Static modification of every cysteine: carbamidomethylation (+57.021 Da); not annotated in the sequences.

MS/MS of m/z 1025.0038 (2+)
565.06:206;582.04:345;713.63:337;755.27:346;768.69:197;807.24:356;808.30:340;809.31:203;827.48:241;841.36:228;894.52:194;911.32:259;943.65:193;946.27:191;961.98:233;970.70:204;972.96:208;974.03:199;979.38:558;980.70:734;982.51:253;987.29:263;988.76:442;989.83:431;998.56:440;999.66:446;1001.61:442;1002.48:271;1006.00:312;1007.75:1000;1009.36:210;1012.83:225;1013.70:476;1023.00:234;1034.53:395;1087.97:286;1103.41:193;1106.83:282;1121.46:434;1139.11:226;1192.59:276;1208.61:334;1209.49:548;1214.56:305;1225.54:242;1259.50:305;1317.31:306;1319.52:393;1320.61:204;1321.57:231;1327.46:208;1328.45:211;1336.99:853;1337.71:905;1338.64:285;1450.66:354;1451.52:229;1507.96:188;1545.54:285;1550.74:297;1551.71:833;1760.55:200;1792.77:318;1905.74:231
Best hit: EQQITIQSSGGLSESDIEK (prob. 0.90)
Elemental formula: C84H141N23O36
Monoisotopic mass: 2047.9910 Da
Precursor mass error: +1.0 ppm
Matched intensity: 15%
Backbone bonds with an ion: 7 of 18
Source protein: Uncharacterized protein (KP509_10G045700, A0A8T2U1D8)
Species: Ceratopteris richardii
Annotation: y7 (807.24), y10 (1034.53), y11 (1121.46), y12 (1208.61), y15 (1550.74), b6 (713.63), b7 (841.36), b15 (1545.54), b8-NH3 (911.32), b12-NH3 (1225.54)

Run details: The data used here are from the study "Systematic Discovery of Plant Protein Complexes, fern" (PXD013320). Sample source (organism): Ceratopteris richardii. Sample conditions: run type: fraction series; material: frond extract; extract: native extract, size exclusion chromatography. Proteins were subjected to digestion with trypsin. Analysis was carried out on Orbitrap Fusion. MS2 resolution: low (0.5 m/z tolerance).